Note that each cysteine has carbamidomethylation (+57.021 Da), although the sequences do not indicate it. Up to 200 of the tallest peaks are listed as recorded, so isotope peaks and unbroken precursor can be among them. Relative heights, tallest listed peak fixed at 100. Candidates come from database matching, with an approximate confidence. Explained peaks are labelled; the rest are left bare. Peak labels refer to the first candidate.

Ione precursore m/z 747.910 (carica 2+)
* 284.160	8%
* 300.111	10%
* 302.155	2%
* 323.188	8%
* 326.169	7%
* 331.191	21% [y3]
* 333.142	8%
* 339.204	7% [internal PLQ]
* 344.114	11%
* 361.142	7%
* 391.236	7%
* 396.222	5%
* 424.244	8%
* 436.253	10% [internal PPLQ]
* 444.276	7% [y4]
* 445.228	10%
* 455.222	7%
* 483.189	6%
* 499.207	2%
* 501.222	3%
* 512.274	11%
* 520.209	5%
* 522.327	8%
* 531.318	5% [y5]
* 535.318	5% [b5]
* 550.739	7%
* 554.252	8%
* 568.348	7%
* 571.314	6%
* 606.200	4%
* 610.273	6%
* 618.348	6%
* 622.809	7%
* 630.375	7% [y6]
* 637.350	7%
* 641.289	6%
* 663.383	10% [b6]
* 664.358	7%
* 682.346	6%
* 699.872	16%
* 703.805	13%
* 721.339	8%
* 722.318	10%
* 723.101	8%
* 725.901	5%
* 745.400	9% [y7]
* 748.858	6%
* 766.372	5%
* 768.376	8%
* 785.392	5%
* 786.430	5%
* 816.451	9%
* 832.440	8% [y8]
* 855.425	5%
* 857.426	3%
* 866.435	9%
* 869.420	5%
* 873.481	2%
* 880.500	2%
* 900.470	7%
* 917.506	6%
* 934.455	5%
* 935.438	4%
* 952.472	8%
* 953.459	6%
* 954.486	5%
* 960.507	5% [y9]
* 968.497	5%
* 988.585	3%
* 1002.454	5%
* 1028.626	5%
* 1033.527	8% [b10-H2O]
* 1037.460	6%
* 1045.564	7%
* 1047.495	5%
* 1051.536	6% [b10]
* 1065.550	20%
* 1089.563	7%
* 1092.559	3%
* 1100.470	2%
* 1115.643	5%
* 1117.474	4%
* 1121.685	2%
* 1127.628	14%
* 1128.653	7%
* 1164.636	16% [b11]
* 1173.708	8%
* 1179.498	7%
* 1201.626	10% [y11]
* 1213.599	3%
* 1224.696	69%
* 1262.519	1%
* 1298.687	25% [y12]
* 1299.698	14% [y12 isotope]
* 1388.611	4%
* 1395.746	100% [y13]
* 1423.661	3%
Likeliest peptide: VPPLQQSDVSLPSK
Posterior probability: 0.99
Modified residues: none
Elemental formula: C66H111N17O22
Calculated mass: 1493.8090 Da
Matched intensity: 33%
Bonds covered: 10 of 13
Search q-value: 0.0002
From protein: Coiled-coil domain-containing protein 27 (Ccdc27, Q3V036)
Location: 619-632

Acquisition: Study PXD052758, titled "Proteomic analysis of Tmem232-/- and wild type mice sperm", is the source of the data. Sample species: Mus musculus. Sample conditions: material: sperm from caudal epididymis; time: 8 weeks old; multiplexed genotypes: Tmem232 knockout and wild type. Enzyme used for proteolysis: trypsin. Instrument used: timsTOF Pro. Fragment m/z values are singly charged equivalents where a charge could be assigned, and as recorded otherwise.